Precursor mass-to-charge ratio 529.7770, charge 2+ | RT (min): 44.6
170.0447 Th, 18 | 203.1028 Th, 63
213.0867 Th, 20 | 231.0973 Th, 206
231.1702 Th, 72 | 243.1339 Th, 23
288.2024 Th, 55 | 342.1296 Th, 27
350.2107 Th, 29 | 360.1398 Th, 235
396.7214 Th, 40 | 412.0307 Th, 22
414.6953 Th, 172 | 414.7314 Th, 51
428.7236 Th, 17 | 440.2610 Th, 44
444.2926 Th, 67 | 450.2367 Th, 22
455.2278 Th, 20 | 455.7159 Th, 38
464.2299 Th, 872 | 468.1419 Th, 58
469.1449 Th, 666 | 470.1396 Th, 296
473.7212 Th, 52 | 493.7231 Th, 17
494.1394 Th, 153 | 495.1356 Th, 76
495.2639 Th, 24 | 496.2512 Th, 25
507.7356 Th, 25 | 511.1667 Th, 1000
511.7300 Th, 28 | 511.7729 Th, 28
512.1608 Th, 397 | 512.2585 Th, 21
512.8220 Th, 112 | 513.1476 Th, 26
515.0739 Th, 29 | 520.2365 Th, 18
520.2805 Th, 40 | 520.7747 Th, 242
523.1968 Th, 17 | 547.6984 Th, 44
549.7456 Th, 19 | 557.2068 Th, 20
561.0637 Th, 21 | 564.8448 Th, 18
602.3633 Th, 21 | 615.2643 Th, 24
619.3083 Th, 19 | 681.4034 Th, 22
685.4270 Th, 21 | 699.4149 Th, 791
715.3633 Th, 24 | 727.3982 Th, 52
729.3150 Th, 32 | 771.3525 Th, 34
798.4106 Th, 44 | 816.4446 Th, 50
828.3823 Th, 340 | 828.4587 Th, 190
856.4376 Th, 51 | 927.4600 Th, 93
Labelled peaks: 203.10: a2, 213.09: b2-H2O, 231.10: b2, 288.20: y2, 342.13: b3-H2O, 350.21: y7++, 360.14: b3, 414.73: y8++, 444.29: y4, 455.23: b9-H2O++, 455.72: b9-NH3++, 464.23: b9++, 520.77: precursor-H2O++, 602.36: y6, 615.26: b6, 681.40: y7-H2O, 699.41: y7, 771.35: b8, 828.46: y8, 927.46: b9
Match: TEEPGTGVRL 0.99
Formula: C44H75N13O17 | Mass error: -0.9 ppm | Share of listed intensity explained: 42% | Backbone bonds with an ion: 6 of 9 | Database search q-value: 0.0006 | From protein: Protein fuzzy homolog (FUZ, Q9BT04) | Stretches of unproven order: T1-E2, G5-T6, G7-V8

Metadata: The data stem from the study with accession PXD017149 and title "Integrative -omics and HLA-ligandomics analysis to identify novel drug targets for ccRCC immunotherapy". organism=Homo sapiens. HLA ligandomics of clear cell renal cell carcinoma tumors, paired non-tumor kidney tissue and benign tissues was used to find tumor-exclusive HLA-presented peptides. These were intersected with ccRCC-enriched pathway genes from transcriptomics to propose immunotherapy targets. Recorded for this sample: material: tumor tissue; clinical group: clear cell renal cell carcinoma; extract: HLA class I peptides (W6/32 immunoprecipitation). No protease step here; the peptides were measured undigested. The fragmentation method was CID, and the measurements were made on LTQ Orbitrap.